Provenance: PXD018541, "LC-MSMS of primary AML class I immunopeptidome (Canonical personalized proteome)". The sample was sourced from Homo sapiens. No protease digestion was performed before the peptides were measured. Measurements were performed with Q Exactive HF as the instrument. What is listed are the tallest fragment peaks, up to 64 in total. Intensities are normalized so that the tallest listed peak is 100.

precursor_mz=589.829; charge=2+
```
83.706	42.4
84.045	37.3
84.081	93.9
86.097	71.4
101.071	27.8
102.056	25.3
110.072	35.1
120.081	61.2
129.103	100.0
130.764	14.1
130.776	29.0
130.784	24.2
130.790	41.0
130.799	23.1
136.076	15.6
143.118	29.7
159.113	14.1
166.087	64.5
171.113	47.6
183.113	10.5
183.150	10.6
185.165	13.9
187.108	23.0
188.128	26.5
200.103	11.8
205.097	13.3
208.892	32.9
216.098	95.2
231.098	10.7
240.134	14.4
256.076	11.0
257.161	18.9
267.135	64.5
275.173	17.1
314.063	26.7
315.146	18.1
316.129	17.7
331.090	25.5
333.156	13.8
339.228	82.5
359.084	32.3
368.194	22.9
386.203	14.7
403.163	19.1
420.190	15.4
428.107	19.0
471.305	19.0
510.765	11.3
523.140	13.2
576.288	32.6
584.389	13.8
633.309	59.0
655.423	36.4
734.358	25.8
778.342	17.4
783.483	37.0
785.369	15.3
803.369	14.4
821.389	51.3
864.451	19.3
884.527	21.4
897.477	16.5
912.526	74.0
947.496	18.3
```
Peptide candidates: {"VSKRIAQETF": "99%"}
Modified residues: none
Chemical formula: C52H87N15O16
Taxon: Homo sapiens
Observed mass: 1177.643 Da
Order not fixed by the main ion series: V1-S2
Interpreted peaks: 84.05 [immonium E-18]; 84.08 [immonium K-17]; 86.10 [immonium L/I]; 101.07 [immonium Q]; 102.06 [immonium E]; 120.08 [immonium F]; 159.11 [a2]; 166.09 [y1]; 187.11 [b2]; 267.14 [y2]; 471.31 [b4]; 584.39 [b5]; 655.42 [b6]; 783.48 [b7]; 864.45 [y7]; 884.53 [a8]; 912.53 [b8]